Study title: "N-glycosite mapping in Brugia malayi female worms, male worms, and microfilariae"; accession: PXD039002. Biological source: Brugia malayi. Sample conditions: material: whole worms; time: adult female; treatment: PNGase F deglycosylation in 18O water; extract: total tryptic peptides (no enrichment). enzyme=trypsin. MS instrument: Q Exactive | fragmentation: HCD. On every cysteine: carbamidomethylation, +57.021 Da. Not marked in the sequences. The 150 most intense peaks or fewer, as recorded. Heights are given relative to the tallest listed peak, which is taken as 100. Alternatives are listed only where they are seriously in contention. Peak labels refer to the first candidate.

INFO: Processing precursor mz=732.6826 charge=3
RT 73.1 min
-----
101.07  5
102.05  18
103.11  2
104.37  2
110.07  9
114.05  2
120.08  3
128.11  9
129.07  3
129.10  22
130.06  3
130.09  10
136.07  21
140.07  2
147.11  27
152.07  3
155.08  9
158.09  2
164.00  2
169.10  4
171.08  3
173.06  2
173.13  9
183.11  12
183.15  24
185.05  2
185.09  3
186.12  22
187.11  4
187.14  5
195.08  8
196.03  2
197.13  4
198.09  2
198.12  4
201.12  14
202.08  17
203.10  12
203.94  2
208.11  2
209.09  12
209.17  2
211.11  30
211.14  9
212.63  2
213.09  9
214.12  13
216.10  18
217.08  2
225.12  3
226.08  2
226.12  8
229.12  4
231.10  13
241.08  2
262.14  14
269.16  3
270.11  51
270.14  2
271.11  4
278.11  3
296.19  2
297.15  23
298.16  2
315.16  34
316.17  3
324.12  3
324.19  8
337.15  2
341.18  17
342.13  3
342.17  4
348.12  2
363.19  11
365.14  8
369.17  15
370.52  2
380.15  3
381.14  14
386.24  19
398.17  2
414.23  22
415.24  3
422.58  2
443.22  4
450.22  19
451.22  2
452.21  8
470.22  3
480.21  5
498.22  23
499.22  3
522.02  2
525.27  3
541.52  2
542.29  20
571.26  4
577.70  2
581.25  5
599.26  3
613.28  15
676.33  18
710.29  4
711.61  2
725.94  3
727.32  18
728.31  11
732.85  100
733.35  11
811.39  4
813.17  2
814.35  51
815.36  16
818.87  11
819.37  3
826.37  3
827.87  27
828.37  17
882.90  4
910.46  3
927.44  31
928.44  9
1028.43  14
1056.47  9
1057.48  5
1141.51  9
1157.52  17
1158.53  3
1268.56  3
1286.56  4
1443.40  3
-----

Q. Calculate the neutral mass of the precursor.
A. Mass (neutral) 2195.026 Da, computed as (m/z − 1.00728) × 3.

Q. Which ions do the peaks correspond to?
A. 270.11 (int(PGD)), 814.35 (y7), 315.16 (b3), 927.44 (y8), 211.11 (int(VE-H2O)), 827.87 (y15++), 147.11 (y1), 498.22 (int(PGDVE)), 297.15 (b3-H2O), 414.23 (b4), 129.10 (y1-H2O), 186.12 (int(NV-CO)), 136.07 (immonium Y), 542.29 (b5), 450.22 (y4), 386.24 (a4), 216.10 (int(TN)), 102.05 (immonium E), 727.32 (y6), 202.08 (int(SN)), 1157.52 (y10), 828.37 (y15++ iso1), 815.36 (y7 iso1), 613.28 (y5), 369.17 (int(PGDV)), 201.12 (b2), 262.14 (y2), 214.12 (int(NV)), 231.10 (int(ET)), 203.10 (int(ET-CO)), 183.11 (b2-H2O), 363.19 (y3), 818.87 (y15-H2O++), 130.09 (y1-NH3), 155.08 (int(PG)), 213.09 (int(ET-H2O)), 173.13 (a2), 1056.47 (y9), 928.44 (y8 iso1), 226.12 (int(QP)), 365.14 (int(SNY)), 1057.48 (y9 iso1), 101.07 (immonium Q), 198.12 (int(QP-CO)), 1286.56 (y11), 710.29 (y6-NH3), 229.12 (int(VE)), 811.39 (b8), 342.17 (int(NVQ)), 443.22 (int(TNVQ)), 271.11 (int(PGD) iso1), 882.90 (y16-H2O++), 525.27 (b5-NH3), 910.46 (b9), 278.11 (int(NY)), 1158.53 (y10 iso1), 819.37 (y15-H2O++ iso1), 599.26 (int(PGDVET)), 1268.56 (y11-H2O), 415.24 (b4 iso1), 316.17 (b3 iso1), 499.22 (int(PGDVE) iso1), 173.06 (int(GD)), 198.09 (int(TN-H2O)), 451.22 (y4 iso1), 398.17 (int(QPGD)), 298.16 (b3-H2O iso1), 217.08 (int(TD))

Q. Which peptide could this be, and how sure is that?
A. VTNVQPGDVETEISNYSTDK (confident)

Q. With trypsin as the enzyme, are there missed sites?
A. No missed cleavages.